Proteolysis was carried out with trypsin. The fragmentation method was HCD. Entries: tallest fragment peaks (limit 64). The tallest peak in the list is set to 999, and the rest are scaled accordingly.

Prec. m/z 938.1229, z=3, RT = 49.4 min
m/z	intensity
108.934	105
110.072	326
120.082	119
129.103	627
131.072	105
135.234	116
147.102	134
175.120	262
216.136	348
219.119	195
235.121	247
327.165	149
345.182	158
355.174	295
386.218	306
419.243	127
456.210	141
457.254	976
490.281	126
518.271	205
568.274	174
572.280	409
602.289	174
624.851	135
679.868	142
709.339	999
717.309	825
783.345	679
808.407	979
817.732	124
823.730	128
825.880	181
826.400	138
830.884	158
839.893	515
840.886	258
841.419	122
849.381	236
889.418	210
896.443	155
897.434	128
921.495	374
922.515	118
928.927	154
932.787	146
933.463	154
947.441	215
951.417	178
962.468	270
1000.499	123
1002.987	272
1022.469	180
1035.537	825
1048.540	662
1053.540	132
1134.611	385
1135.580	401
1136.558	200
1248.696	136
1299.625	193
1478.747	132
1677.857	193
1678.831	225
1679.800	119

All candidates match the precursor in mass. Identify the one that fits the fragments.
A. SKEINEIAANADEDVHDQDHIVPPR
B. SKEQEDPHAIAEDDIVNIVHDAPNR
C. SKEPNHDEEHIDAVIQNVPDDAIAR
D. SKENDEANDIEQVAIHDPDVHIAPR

The answer is SKEQEDPHAIAEDDIVNIVHDAPNR, option B.

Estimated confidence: 0.99
Fragment matches: y6 (709.339), y7 (808.407), y4 (457.254), b6 (717.309), y9 (1035.537), b14(2+) (783.345), y19(2+) (1048.540), b15(2+) (839.893), y5 (572.280), y10 (1134.611), y8 (921.495), b2 (216.136), imm H (110.072), y3 (386.218), y6(2+) (355.174), b18(2+) (1002.987), y1 (175.120), internal-PH (235.121), b16(2+) (889.418), y9(2+) (518.271), y15 (1677.857), b9 (1022.469), b8 (951.417), b10(2+) (568.274), b5 (602.289), b15-18(2+) (830.884), b3 (345.182), b3-18 (327.165), b4-17 (456.210), internal-PHAI (419.243), internal-PHAIA (490.281)